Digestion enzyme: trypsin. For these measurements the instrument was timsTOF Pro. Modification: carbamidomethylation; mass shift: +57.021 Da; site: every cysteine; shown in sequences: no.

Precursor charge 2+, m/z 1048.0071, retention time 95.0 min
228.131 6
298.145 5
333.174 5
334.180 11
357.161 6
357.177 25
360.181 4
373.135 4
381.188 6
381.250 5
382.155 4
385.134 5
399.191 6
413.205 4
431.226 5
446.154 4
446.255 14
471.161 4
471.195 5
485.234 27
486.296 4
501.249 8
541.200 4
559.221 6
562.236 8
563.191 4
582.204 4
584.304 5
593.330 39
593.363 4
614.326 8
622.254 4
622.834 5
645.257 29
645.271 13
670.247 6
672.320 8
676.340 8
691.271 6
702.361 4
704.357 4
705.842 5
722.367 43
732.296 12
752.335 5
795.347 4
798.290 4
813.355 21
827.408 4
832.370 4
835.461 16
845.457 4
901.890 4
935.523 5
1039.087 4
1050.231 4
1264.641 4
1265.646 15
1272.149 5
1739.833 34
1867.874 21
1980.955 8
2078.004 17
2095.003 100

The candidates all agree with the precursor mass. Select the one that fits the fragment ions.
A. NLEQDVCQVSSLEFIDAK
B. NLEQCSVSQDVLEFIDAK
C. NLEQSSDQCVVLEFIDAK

Best fit: B
The counts of b and y ions that match are 10 for A, 13 for B and 10 for C.

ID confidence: near certain
Ions assigned: y3 (333.174), y4 (446.255), y5 (593.330), y6 (722.367), y7 (835.461), y11 (1264.641), y16 (1867.874), y17 (1980.955), b2 (228.131), b3 (357.177), b4 (485.234), b5 (645.271), b6 (732.296), y6-H2O (704.357), b7-H2O (813.355), prec (2095.003)